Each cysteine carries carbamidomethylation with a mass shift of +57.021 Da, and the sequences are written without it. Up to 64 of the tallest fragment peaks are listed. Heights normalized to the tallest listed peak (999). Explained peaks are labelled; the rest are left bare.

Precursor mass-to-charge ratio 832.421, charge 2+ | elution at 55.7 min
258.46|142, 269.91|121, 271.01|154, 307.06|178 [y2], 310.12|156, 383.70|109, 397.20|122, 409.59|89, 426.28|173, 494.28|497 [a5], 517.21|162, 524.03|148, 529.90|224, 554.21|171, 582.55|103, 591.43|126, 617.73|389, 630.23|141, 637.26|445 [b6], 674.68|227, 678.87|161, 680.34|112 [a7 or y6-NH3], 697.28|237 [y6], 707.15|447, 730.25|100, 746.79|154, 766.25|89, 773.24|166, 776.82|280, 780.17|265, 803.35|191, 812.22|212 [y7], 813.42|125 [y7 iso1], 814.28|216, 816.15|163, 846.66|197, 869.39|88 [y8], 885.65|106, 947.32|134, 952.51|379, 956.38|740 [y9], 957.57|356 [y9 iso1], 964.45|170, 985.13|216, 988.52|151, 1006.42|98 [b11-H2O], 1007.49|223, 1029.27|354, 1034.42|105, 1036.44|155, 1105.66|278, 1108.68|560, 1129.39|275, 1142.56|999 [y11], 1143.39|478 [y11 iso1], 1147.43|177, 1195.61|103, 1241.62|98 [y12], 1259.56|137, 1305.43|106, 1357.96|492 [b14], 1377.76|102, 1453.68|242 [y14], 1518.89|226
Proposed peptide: LPIVVDASGDGAYVCK (prob. 99%)
Molecular formula: C73H118N18O24S
Theoretical neutral mass: 1662.8287 Da
Backbone bonds with an ion: 9 of 15
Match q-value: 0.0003
Precursor neutral mass: 1662.827 Da
Order not shown by the fragments: L1-P2, I3-V4, G11-V14, C15-K16

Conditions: Digestion of the proteins employed trypsin. The technique used to fragment the peptides was CID. Fragments were measured at unit resolution, so match them within 0.5 m/z.